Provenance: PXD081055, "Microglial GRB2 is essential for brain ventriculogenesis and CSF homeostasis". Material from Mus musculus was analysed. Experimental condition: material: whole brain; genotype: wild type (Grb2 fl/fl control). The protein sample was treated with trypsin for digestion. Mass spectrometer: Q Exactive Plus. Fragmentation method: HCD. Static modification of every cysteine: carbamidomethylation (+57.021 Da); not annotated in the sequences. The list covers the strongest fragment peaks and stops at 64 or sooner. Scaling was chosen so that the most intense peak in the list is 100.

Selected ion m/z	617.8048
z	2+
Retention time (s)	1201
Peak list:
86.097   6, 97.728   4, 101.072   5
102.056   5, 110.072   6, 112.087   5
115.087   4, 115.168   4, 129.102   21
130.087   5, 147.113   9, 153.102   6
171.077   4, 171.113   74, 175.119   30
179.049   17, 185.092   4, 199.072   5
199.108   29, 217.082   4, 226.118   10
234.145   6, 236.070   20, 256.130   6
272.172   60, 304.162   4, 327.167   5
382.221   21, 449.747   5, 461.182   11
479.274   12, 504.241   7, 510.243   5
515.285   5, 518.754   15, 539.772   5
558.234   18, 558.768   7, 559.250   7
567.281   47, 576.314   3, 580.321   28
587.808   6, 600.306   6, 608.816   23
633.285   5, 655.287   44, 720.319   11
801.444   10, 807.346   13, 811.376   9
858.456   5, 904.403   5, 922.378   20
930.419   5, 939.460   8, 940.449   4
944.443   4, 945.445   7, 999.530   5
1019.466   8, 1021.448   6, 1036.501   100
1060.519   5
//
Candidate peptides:
1. TPPQRPPPQGC, confident
PTMs: only the fixed ones; Calculated mass: 1233.5924 Da; Error: +2.1 ppm; Bonds covered: 7 of 10; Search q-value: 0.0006; Taxon: Mus musculus; Measured neutral mass: 1233.595 Da
Fragment matches: 101.072: imm Q | 112.087: imm R-NH3 | 171.113: a2 | 179.049: y1 | 199.108: b2 | 226.118: int PQ | 236.070: y2 | 382.221: int PQR | 461.182: y4 | 479.274: int PPQR | 510.243: y9-NH3^2+ | 518.754: y9^2+ | 558.234: y5 | 558.768: y10-NH3^2+ | 567.281: y10^2+ | 580.321: b5 | 655.287: y6 | 999.530: b9 | 1019.466: y9-NH3 | 1036.501: y9